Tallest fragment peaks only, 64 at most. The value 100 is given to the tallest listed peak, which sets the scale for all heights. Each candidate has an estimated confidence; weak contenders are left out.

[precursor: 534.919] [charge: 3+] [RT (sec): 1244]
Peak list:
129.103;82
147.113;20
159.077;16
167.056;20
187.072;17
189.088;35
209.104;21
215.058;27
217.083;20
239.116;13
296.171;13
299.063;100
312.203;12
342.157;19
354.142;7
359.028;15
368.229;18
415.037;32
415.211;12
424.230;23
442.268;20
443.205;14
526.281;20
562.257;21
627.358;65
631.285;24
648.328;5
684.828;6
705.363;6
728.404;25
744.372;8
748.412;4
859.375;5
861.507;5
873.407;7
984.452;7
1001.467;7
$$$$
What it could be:
* SEEQKQEISEHMK	0.99
Mods: none
Explained intensity: 30%
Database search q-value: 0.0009
Protein match: CX3CL1-binding protein 1 (CBP1, Q8I2D9)
Residues: 84-96
Organism: Plasmodium falciparum
Measured neutral mass: 1601.735 Da
Peak identities:
ion	m/z
y1-H2O	129.103
y1	147.113
a2	189.088
b2	217.083
y3	415.211
y5	631.285
y11-H2O++	684.828
y6	744.372
b7	859.375
y7	873.407
y8-NH3	984.452
y8	1001.467

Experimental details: Material from Plasmodium falciparum 3D7 was analysed. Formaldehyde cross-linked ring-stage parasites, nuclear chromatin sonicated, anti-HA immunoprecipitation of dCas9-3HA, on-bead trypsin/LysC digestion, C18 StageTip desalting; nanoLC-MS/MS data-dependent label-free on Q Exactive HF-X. Cleavage enzyme: trypsin. Fragmentation by HCD; spectra measured on Q Exactive HF-X.